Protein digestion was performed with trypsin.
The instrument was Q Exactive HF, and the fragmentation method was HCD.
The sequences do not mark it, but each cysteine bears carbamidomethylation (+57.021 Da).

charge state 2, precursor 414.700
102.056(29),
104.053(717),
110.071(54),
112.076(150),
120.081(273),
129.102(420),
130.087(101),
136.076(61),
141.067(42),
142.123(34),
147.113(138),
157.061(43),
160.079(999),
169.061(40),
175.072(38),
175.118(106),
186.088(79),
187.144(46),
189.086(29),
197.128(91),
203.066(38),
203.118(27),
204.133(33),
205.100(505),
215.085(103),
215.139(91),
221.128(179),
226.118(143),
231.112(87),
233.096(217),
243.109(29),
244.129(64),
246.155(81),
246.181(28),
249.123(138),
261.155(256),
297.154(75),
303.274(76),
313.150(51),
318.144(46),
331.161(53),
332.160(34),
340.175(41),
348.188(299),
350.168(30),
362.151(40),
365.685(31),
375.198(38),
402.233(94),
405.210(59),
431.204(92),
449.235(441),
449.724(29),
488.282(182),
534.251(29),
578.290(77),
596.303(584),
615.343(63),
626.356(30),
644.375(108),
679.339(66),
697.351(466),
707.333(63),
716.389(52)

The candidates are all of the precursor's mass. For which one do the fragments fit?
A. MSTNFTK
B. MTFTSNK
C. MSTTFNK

The answer is B.

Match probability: 99%
Peaks accounted for:
147.113: y1
261.155: y2
348.188: y3
449.235: y4
596.303: y5
697.351: y6
233.096: b2
129.102: y1-H2O
130.087: y1-NH3
244.129: y2-NH3
331.161: y3-NH3
578.290: y5-H2O
679.339: y6-H2O
340.175: y6-H2O^2
215.085: b2-H2O
362.151: b3-H2O
205.100: a2
189.086: int. TS
221.128: int. TF-CO
231.112: int. TF-H2O
249.123: int. TF
332.160: int. TFT-H2O
350.168: int. TFT
104.053: imm(M)
120.081: imm(F)